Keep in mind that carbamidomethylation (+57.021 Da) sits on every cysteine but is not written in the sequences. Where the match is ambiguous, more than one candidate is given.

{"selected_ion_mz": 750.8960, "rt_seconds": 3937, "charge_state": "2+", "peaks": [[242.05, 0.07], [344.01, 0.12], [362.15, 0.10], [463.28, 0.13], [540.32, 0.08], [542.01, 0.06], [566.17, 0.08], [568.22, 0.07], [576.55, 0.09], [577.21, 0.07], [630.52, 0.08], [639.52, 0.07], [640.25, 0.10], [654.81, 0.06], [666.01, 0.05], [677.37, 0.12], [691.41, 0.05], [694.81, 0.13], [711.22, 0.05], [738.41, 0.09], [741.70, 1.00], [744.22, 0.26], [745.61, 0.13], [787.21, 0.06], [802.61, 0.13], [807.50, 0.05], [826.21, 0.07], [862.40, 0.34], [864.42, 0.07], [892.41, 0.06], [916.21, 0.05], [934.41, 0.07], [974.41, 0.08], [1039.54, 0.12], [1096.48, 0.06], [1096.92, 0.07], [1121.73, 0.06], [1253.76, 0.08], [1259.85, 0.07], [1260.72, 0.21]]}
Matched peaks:
362.15,y3 +NTK
463.28,y4 +T
576.55,y5 +L
677.37,y6 +T
862.40,y8 +GQ
1096.48,y10 +YA
630.52,y11++ +Y
694.81,y12++ +Q
242.05,b2 +IQ
568.22,b4 +YY
639.52,b5 +A
1253.76,b11
807.50,b7-NH3
1121.73,b10-H2O
540.32,a4
741.70,p-H2O++
Match: IQYYAGQTLTNTK [confident, 99%]
Calculated monoisotopic mass: 1499.7620 Da | Precursor error: +10.3 ppm | Share of listed intensity explained: 54% | Precursor neutral mass: 1499.777 Da | Order taken from the database: G6-Q7, T12-K13

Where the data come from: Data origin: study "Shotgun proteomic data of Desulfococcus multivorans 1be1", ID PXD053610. The sample analysed here came from Desulfococcus multivorans DSM 2059. Conditions of this sample: strain: 1be1 (DSM 2059); material: cells; extract: whole-cell lysate, tryptic digest (soluble proteins, shotgun). Digestion enzyme: trypsin. Tandem mass spectra were obtained on Bruker Daltonics amaZon series. The fragment scans are low resolution (about ±0.5 m/z).